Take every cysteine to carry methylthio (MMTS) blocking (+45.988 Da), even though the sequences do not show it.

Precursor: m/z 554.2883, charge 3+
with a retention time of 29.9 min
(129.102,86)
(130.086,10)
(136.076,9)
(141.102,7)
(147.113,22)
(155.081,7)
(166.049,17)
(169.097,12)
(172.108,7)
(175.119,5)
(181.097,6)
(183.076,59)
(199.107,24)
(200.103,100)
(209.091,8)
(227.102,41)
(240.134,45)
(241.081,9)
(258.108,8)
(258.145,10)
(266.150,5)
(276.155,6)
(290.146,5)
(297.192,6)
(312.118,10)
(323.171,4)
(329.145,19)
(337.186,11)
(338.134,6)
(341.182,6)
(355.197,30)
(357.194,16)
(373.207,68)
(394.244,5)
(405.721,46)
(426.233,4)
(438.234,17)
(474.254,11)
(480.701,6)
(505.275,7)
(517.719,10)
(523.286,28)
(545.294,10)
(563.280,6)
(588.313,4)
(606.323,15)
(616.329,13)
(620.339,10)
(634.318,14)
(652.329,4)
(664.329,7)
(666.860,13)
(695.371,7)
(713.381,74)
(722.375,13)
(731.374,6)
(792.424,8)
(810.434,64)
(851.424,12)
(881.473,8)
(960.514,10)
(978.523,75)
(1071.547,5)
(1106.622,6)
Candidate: AQEPEKPAPPAATPEK
P(correct): 99%
Modified residues: none
Elemental formula: C73H117N19O25
Matched intensity: 89%
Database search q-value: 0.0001
From protein: Selenoprotein H (AXG93_17s1070, A0A176VHG2)
Protein's organism: Marchantia polymorpha
Precursor neutral mass: 1659.843 Da
Residues whose order the peaks leave open: A1-Q2, P4-E5
Peak identities: 129.10: y1-H2O, 130.09: y1-NH3, 141.10: internal PA-CO, 147.11: y1, 169.10: internal PA, 172.11: a2, 181.10: internal TP-H2O, 183.08: b2-NH3, 199.11: internal TP, 200.10: b2, 209.09: internal EP-H2O, 227.10: internal EP, 240.13: internal PAA, 258.11: internal QE, 258.15: y2-H2O, 266.15: internal PAP, 276.16: y2, 297.19: internal KPA, 312.12: b3-NH3, 329.15: b3, 337.19: internal APPA, 341.18: internal PAAT, 355.20: y3-H2O, 357.19: y7²⁺, 373.21: y3, 394.24: internal KPAP, 405.72: y8²⁺, 426.23: internal EKPA, 438.23: internal PPAAT, 474.25: y4, 505.28: internal PAPPAA, 523.29: internal PEKPA, 545.29: y5, 616.33: y6, 620.34: internal PEKPAP, 666.86: y13²⁺, 695.37: y7-H2O, 713.38: y7, 722.38: y14-H2O²⁺, 731.37: y14²⁺, 792.42: y8-H2O, 810.43: y8, 851.42: b8, 881.47: y9, 960.51: y10-H2O, 978.52: y10, 1106.62: y11

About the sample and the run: Species of origin: Marchantia polymorpha. Digestion protease: trypsin. The measurements used Orbitrap Exploris 480 as the mass spectrometer and HCD for fragmentation.